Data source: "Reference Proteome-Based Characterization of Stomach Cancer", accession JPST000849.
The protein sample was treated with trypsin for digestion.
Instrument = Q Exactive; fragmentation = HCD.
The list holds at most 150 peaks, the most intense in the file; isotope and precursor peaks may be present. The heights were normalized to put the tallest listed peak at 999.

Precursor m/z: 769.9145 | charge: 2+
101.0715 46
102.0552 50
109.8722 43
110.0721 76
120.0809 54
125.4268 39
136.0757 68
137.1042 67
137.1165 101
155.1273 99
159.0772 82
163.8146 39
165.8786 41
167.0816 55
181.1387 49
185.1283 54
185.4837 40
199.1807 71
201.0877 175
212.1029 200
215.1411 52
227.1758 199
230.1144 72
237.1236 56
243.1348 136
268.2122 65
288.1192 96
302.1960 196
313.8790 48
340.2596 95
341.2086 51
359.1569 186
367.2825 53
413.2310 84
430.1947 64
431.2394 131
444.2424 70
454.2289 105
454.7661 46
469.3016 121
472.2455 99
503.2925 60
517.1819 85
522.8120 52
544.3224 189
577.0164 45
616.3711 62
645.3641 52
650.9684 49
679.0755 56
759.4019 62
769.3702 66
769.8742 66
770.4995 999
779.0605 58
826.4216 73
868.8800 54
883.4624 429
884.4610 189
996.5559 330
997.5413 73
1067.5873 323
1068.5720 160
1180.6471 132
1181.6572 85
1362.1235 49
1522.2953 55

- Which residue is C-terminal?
  The residue is lysine (K).

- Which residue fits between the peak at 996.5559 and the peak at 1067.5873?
  The gap equals 71.0314 and corresponds to alanine (A), which has a residue mass of 71.0371.

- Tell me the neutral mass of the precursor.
  1537.814 Da, the result of (m/z minus 1.00728) times 2.

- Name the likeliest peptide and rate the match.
  ASAELALGENSEVLK[Label:13C(6)15N(2)] (0.99)

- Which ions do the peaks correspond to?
  y1 (155.1273), y2 (268.2122), y3 (367.2825), y8 (883.4624), y9 (996.5559), y10 (1067.5873), b2 (159.0772), b3 (230.1144), b4 (359.1569), b5 (472.2455), y1-18 (137.1165), b3-18 (212.1029), b5-18 (454.2289), SAE internal (288.1192), NSEV internal (430.1947), E immonium (102.0552), y8 isotope (884.4610)

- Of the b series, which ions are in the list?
  b2, b3, b4 and b5.